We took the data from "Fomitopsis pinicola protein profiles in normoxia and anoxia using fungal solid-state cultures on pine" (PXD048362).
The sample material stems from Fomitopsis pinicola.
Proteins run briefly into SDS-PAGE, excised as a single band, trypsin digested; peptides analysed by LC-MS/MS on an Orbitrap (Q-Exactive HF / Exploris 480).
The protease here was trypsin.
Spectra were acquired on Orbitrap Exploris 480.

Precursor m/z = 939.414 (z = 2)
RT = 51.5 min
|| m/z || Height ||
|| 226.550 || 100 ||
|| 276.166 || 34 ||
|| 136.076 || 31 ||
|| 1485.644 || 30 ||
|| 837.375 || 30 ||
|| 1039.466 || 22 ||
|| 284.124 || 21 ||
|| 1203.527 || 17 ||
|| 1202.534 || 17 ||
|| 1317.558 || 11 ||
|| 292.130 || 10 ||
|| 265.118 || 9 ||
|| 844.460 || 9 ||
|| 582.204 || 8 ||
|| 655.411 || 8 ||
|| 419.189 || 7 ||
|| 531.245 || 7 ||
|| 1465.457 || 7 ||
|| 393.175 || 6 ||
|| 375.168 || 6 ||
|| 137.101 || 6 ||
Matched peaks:
136.076,imm(Y)
265.118,YT internal
276.166,y2
284.124,PAD internal
292.130,b3
375.168,b4-H2O
393.175,b4
419.189,GYTP internal
837.375,y7
1039.466,y9
1202.534,y10
1203.527,y10+i
1317.558,y11
1485.644,y13
Shortlist:
- AGYTPADYTTPADYDTR [very likely]
Modifications: none
Chemical formula: C82H116N20O31
Backbone bonds with an ion: 7 of 16
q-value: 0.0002
Order not fixed by the main ion series: A1-Y3, P5-A6, P11-D15, T16-R17